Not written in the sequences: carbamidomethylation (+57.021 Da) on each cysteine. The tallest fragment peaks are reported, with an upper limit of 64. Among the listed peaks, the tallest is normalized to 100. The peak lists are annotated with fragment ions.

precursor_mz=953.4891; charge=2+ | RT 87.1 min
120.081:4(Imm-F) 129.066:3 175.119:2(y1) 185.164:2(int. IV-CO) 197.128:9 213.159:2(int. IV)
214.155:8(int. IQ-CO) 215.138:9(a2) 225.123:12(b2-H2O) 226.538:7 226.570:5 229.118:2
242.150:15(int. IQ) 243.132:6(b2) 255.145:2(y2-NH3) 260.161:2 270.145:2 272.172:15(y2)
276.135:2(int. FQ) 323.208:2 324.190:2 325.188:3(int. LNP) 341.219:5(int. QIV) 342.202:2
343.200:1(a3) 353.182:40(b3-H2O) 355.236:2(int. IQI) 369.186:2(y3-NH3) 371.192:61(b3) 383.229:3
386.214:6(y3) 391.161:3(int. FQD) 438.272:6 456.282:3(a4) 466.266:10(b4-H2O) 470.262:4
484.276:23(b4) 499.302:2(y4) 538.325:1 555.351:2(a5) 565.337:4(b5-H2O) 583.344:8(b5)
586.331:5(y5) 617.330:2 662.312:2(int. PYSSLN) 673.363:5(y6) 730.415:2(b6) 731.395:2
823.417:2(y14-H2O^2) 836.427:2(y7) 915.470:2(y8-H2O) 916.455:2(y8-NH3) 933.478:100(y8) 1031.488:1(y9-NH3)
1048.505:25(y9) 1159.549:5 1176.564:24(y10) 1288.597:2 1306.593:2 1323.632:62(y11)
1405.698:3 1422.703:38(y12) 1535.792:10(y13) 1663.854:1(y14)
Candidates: {"EIQIVFQDPYSSLNPR": "firm"}
Modifications: none; Molecular formula: C86H132N22O27; Theoretical neutral mass: 1904.9632 Da; Mass error: +0.2 ppm; Share of listed intensity explained: 89%; Protein's organism: Fervidobacterium changbaicum; Neutral mass: 1904.964 Da

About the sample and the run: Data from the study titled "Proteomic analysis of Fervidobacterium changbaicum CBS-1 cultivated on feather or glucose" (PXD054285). Species of origin: Fervidobacterium changbaicum. Conditions of this sample: strain: CBS-1; genome: CP026721. Cleavage enzyme: trypsin. Recorded on Orbitrap Exploris 480.